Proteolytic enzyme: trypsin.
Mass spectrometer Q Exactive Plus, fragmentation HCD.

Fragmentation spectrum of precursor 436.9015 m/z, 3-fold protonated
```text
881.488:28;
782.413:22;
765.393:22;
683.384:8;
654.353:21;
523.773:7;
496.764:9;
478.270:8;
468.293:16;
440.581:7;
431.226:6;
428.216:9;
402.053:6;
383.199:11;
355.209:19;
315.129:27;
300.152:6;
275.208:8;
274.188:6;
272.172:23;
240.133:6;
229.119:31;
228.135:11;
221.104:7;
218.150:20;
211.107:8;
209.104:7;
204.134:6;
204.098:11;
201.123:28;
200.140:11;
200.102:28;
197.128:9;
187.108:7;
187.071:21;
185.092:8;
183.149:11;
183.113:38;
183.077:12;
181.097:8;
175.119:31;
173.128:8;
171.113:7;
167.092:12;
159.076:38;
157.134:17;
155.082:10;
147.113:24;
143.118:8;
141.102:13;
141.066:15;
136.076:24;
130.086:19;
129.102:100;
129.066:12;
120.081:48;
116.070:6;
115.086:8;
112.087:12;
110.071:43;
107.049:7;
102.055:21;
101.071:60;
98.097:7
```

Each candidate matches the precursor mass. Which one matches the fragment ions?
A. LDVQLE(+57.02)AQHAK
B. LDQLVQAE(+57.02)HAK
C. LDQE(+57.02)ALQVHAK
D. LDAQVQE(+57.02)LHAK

Best fit: D
How many b and y ions does each candidate match? 4 for A, 4 for B, 4 for C and 10 for D.

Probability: 90%
Annotated peaks: 101.071 (imm. Q), 110.071 (imm. H), 129.102 (y1-H2O), 130.086 (y1-NH3), 147.113 (y1), 200.140 (y2-H2O), 201.123 (a2), 211.107 (b2-H2O), 218.150 (y2), 229.119 (b2), 300.152 (b3), 315.129 (internal DAQ), 355.209 (y3), 383.199 (y6-NH3^2), 428.216 (b4), 431.226 (p-NH3^3), 468.293 (y4), 496.764 (y8-NH3^2), 654.353 (y5), 765.393 (y6-NH3), 782.413 (y6), 881.488 (y7)